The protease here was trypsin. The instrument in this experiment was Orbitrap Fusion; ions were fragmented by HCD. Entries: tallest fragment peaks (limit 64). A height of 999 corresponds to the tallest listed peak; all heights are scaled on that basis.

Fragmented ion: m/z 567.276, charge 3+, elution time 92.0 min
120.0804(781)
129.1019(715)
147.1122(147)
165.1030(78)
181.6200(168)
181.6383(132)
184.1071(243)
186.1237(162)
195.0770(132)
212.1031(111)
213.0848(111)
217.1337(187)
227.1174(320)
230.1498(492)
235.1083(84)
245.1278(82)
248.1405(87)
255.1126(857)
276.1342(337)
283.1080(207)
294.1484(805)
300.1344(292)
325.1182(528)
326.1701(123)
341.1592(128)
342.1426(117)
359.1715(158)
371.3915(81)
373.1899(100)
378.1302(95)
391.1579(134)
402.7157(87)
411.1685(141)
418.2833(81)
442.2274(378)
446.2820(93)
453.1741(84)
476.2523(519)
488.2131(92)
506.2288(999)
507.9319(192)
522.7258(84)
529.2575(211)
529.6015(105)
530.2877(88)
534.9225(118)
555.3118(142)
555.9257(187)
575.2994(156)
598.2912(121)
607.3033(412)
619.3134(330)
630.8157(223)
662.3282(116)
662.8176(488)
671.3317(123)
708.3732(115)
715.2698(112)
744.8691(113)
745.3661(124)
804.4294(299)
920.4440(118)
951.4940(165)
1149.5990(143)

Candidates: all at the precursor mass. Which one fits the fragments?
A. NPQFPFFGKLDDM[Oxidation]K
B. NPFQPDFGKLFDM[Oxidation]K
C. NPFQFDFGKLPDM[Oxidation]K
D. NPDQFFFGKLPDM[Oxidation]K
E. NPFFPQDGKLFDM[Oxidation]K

Best fit: C
How many b and y ions does each candidate match? 5 for A, 7 for B, 13 for C, 10 for D and 6 for E.

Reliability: 99%
Fragment assignments: 147.11 = y1; 294.15 = y2; 506.23 = y4; 619.31 = y5; 804.43 = y7; 402.72 = y7++; 951.49 = y8; 476.25 = y8++; 607.30 = y10++; 671.33 = y11++; 744.87 = y12++; 212.10 = b2; 359.17 = b3; 129.10 = y1-H2O; 230.15 = y2-CH4SO; 442.23 = y4-CH4SO; 488.21 = y4-H2O; 555.31 = y5-CH4SO; 1149.60 = y10-CH4SO; 575.30 = y10-CH4SO++; 598.29 = y10-H2O++; 662.33 = y11-H2O++; 662.82 = y11-NH3++; 195.08 = b2-NH3; 341.16 = b3-H2O; 342.14 = b3-NH3; 184.11 = a2; 186.12 = GK internal; 217.13 = PF-CO internal; 245.13 = PF internal; 248.14 = FQ-CO internal; 276.13 = FQ internal; 326.17 = LPD internal; 373.19 = PFQ internal; 120.08 = Imm-F; 745.37 = y12++ iso1